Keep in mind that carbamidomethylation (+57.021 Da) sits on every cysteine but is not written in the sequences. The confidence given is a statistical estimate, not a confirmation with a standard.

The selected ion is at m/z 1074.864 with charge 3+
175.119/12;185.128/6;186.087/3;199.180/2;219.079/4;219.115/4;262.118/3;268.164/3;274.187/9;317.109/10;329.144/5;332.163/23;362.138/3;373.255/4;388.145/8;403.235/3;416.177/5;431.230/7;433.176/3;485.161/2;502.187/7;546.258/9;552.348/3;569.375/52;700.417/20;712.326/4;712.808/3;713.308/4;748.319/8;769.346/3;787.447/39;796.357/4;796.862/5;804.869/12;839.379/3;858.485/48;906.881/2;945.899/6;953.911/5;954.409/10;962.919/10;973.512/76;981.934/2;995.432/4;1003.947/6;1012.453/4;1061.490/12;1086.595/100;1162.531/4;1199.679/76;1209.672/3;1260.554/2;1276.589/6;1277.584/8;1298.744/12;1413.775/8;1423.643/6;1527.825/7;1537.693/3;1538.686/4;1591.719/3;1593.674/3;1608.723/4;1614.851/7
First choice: LAM(ox)VDSDK(me)GQSNFNASNDVIIDASMPVVVR (about even); LAM(ox)VDSD(me)KGQSNFNASNDVIIDASMPVVVR (less likely)
Localization is not certain.
Peak labels, taking the likeliest candidate: 175.119: y1 | 185.128: b2 | 186.087: internal GQ | 219.079: internal AM(ox) | 262.118: internal NF | 268.164: b3-CH4SO | 274.187: y2 | 317.109: internal SND | 329.144: internal NDV | 332.163: b3 | 362.138: internal M(ox)VD | 373.255: y3 | 388.145: internal ASND | 403.235: a4 | 416.177: internal SNDV | 431.230: b4 | 433.176: internal AM(ox)VD | 546.258: b5 | 552.348: y5-NH3 | 569.375: y5 | 700.417: y6 | 712.326: b13^2 | 748.319: b7 | 769.346: b14^2 | 787.447: y7 | 796.357: b15-NH3^2 | 796.862: b15-NH3^2+i | 804.869: b15^2 | 839.379: b16-H2O^2 | 858.485: y8 | 953.911: b18-H2O^2 | 954.409: b18-NH3^2 | 962.919: b18^2 | 973.512: y9 | 1003.947: b19-NH3^2 | 1012.453: b19^2 | 1086.595: y10 | 1162.531: b11 | 1199.679: y11 | 1276.589: b12 | 1277.584: b12+i | 1298.744: y12 | 1413.775: y13 | 1423.643: b13 | 1527.825: y14 | 1537.693: b14 | 1538.686: b14+i | 1608.723: b15 | 1614.851: y15

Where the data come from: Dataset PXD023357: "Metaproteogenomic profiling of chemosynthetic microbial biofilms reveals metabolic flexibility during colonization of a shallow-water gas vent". Metaproteogenomic study of filamentous chemosynthetic microbial biofilms at a shallow-water CO2/H2S gas vent, comparing a young biofilm (grown 4 days on glass slides) with an established filament community on rocks. One sample of each stage was analysed by label-free metaproteomics, with metagenomes used for protein identification. Experimental condition: organism: microbial mat metagenome (Epsilon- and Gammaproteobacteria); material: filamentous microbial biofilm; setting: shallow-water marine gas vent, about 3 m depth; extract: total protein, Laemmli buffer and urea, in-gel trypsin digest; method: label-free nanoLC-MS/MS, C18, Q Exactive HF, data-dependent acquisition. Protease for the digest: trypsin.